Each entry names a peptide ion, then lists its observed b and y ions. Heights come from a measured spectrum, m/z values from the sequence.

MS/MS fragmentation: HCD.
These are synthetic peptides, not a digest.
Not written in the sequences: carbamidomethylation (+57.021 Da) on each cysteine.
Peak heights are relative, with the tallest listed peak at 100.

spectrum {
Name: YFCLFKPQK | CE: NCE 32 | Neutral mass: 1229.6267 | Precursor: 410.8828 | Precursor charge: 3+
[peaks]
[147.113, 18] "y1"
[275.171, 7] "y2"
[311.139, 7] "b2"
[372.224, 100] "y3"
[460.755, 29] "y7^2+"
[471.170, 10] "b3"
[500.319, 22] "y4"
[534.289, 14] "y8^2+"
[647.388, 40] "y5"
[760.472, 46] "y6"
[920.502, 13] "y7"
}

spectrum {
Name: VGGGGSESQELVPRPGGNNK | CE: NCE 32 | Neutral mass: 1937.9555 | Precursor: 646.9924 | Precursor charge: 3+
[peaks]
[147.113, 19] "y1"
[157.097, 33] "b2"
[214.119, 10] "b3"
[420.228, 26] "y8^2+"
[469.762, 15] "y9^2+"
[526.304, 7] "y10^2+"
[586.294, 14] "y6"
[590.825, 14] "y11^2+"
[654.855, 12] "y12^2+"
[698.371, 52] "y13^2+"
[754.379, 9] "b16^2+"
[762.892, 40] "y14^2+"
[806.408, 20] "y15^2+"
[834.919, 8] "y16^2+"
[839.448, 100] "y8"
[863.429, 15] "y17^2+"
[891.940, 20] "y18^2+"
[920.451, 68] "y19^2+"
[938.517, 20] "y9"
[1001.453, 6] "b11"
[1051.601, 15] "y10"
[1180.643, 12] "y11"
[1395.734, 5] "y13"
}

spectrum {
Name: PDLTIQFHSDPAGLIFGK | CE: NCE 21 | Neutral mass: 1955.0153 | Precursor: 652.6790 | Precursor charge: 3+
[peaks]
[147.113, 7] "y1"
[204.134, 12] "y2"
[213.087, 78] "b2"
[326.171, 44] "b3"
[351.203, 11] "y3"
[401.745, 15] "y8^2+"
[427.219, 20] "b4"
[464.287, 11] "y4"
[476.748, 23] "b8^2+"
[520.264, 14] "b9^2+"
[571.304, 26] "y11^2+"
[577.777, 54] "b10^2+"
[644.838, 31] "y12^2+"
[690.333, 13] "b13^2+"
[708.867, 23] "y13^2+"
[746.875, 18] "b14^2+"
[765.409, 51] "y14^2+"
[802.482, 41] "y8"
[815.933, 71] "y15^2+"
[872.475, 100] "y16^2+"
[917.509, 9] "y9"
[929.989, 65] "y17^2+"
[1004.541, 19] "y10"
}

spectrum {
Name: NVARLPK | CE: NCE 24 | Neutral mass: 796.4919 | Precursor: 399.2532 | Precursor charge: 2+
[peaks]
[147.113, 1] "y1"
[214.119, 17] "b2"
[221.132, 1] "b4^2+"
[244.166, 10] "y2"
[277.674, 4] "b5^2+"
[285.156, 1] "b3"
[292.698, 2] "y5^2+"
[326.200, 2] "b6^2+"
[342.232, 15] "y6^2+"
[357.250, 2] "y3"
[441.257, 5] "b4"
[513.351, 5] "y4"
[554.341, 17] "b5"
[584.388, 100] "y5"
[651.394, 1] "b6"
[683.456, 6] "y6"
}

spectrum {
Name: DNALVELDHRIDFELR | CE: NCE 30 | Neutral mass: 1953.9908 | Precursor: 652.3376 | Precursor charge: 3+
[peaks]
[175.119, 4] "y1"
[230.077, 40] "b2"
[288.203, 13] "y2"
[301.114, 41] "b3"
[414.198, 8] "b4"
[417.246, 1] "y3"
[474.767, 1] "y7^2+"
[513.267, 2] "b5"
[543.296, 42] "y8^2+"
[564.314, 8] "y4"
[582.294, 1] "b10^2+"
[600.810, 5] "y9^2+"
[642.309, 1] "b6"
[657.352, 13] "y10^2+"
[679.341, 2] "y5"
[696.349, 1] "b12^2+"
[721.873, 53] "y11^2+"
[771.407, 100] "y12^2+"
[792.425, 1] "y6"
[827.949, 50] "y13^2+"
[834.405, 2] "b14^2+"
[863.468, 30] "y14^2+"
}

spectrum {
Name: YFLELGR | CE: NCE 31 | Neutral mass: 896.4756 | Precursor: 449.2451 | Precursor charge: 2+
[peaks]
[175.119, 4] "y1"
[232.140, 4] "y2"
[294.179, 1] "y5^2+"
[311.139, 17] "b2"
[345.224, 18] "y3"
[367.713, 1] "y6^2+"
[424.223, 1] "b3"
[474.267, 28] "y4"
[587.351, 100] "y5"
[734.420, 29] "y6"
}

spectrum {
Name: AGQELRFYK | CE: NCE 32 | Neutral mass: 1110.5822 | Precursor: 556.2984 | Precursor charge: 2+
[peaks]
[129.066, 28] "b2"
[147.113, 57] "y1"
[257.124, 29] "b3"
[310.176, 28] "y2"
[328.180, 10] "b6^2+"
[363.719, 2] "y5^2+"
[386.167, 11] "b4"
[401.714, 2] "b7^2+"
[428.240, 3] "y6^2+"
[457.245, 13] "y3"
[492.269, 31] "y7^2+"
[499.251, 2] "b5"
[520.780, 87] "y8^2+"
[613.346, 33] "y4"
[655.352, 33] "b6"
[726.430, 66] "y5"
[802.421, 41] "b7"
[855.472, 100] "y6"
[965.484, 56] "b8"
[983.531, 32] "y7"
[1040.552, 20] "y8"
}